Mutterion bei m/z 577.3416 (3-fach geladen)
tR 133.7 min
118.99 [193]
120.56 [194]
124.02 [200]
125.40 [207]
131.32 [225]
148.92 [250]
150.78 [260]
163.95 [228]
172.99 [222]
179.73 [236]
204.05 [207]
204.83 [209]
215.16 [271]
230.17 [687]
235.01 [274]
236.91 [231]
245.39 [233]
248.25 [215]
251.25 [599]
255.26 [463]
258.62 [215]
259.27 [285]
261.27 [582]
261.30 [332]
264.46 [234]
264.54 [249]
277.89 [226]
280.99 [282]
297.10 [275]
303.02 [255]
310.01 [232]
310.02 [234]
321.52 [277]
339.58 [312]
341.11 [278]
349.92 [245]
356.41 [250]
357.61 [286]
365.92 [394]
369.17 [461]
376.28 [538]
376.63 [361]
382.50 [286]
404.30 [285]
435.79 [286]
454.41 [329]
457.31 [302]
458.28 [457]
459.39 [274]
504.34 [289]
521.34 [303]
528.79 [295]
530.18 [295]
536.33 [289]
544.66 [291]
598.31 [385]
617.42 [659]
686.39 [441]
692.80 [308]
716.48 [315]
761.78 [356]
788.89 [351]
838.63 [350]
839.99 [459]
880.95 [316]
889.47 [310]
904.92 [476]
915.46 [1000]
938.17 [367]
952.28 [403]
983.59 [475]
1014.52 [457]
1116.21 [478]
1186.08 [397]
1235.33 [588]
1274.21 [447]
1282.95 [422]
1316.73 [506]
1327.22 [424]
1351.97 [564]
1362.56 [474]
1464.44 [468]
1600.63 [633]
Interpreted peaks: 376.28 is y1, 504.34 is y2, 617.42 is y3, 716.48 is y4, 458.28 is b2, 686.39 is b4, 915.46 is b6, 230.17 is cleaved tag
Top hit: (+229.16)-DLVENDVVLQK(+229.16), 90%
From protein: long-chain-fatty-acid--CoA ligase (MGAL_10B048638, A0A8B6BSQ7)
Taxon: Mytilus galloprovincialis
Residues the ladder does not order: D1-L2, V3-E4, N5-D6

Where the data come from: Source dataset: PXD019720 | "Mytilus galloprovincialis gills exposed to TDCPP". The sample derives from Mytilus galloprovincialis. Digestion enzyme: trypsin. Recorded on LTQ Orbitrap Elite.